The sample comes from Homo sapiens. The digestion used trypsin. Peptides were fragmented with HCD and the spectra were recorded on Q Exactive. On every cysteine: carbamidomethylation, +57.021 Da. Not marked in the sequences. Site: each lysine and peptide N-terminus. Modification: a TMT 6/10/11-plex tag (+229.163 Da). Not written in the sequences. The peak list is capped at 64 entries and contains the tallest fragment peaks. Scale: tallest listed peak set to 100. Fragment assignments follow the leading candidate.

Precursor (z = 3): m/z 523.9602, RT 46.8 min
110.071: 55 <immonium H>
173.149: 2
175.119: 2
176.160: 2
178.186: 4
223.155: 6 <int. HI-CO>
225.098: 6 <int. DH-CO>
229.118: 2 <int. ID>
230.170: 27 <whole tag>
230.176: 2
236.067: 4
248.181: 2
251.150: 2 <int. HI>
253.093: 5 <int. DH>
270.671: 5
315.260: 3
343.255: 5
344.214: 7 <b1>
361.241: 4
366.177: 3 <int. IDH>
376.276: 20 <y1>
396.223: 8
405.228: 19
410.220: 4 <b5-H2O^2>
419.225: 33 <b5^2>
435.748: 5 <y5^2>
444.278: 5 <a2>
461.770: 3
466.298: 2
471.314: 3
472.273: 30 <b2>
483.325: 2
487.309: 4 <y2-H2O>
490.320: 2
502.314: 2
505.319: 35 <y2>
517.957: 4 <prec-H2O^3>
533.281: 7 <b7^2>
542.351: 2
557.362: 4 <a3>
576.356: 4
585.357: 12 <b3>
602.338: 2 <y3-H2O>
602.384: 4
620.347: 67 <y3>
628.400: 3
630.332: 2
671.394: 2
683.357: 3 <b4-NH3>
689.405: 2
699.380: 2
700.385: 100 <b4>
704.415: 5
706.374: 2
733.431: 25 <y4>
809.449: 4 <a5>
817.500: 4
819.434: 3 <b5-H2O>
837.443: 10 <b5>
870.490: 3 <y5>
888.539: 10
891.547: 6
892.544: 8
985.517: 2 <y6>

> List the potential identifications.
NQIDHIDEK, 99%

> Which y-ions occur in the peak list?
y1, y2, y3, y4, y5 and y6.